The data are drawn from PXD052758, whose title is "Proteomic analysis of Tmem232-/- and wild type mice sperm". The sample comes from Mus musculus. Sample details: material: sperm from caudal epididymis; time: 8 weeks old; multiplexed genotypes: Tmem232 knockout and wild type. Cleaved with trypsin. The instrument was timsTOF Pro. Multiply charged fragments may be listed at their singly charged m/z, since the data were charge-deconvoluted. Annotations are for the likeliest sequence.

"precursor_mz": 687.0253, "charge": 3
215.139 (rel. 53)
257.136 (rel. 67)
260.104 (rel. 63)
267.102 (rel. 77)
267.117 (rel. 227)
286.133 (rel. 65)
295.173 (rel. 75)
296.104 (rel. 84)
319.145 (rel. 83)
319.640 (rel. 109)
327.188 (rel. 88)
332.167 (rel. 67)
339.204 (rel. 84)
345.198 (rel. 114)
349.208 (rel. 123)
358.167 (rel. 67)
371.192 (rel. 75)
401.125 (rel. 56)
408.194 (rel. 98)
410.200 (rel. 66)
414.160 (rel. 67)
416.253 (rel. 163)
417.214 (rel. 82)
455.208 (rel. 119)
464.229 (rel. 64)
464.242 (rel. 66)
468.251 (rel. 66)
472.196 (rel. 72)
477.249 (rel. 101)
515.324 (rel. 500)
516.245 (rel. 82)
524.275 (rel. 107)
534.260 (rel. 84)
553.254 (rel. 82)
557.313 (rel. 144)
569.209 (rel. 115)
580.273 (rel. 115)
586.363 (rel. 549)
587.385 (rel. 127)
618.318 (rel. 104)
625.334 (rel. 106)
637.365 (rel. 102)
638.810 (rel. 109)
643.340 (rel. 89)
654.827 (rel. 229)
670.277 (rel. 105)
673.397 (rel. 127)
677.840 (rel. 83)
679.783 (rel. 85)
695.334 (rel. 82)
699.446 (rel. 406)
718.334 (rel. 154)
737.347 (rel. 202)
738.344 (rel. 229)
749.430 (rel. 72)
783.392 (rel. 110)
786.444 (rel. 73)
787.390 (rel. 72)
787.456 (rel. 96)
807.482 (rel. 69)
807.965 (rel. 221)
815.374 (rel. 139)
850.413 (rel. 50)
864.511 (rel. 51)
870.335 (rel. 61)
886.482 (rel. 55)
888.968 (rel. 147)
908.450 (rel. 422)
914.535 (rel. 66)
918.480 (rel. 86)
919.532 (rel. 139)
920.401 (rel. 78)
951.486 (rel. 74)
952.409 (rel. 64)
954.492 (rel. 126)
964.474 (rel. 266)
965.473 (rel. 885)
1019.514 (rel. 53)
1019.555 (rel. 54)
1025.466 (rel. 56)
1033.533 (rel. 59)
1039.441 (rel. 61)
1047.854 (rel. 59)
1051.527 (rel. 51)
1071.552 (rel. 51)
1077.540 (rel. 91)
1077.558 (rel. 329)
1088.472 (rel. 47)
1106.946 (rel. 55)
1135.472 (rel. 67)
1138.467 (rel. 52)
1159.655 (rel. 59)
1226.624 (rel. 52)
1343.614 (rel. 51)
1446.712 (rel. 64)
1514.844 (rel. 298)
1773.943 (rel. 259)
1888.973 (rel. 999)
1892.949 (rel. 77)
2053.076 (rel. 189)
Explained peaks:
- 416.25: y4
- 515.32: y5
- 586.36: y6
- 699.45: y7
- 919.53: y9
- 1514.84: y14
- 1773.94: y16
- 1888.97: y17
- 286.13: b3
- 815.37: b7
- 408.19: b7++
- 737.35: b13++
- 1343.61: b12-NH3
Call: GLDC[+57.0215]VNRPVEGYLAVAAVR
Match confidence: strong, 90%
Competing matches: none close
Mods: carbamidomethylation on C4 | Formula: C89H147N27O27S | Monoisotopic mass: 2058.0680 Da | From protein: Lactotransferrin (Ltf, P08071) | Protein positions: 440-458 | Species: Mus musculus | Termini: one end was not made by the enzyme | Stretches of unproven order: G1-L2, C4-V5, N6-R7, P8-E10, G11-Y12, A16-R19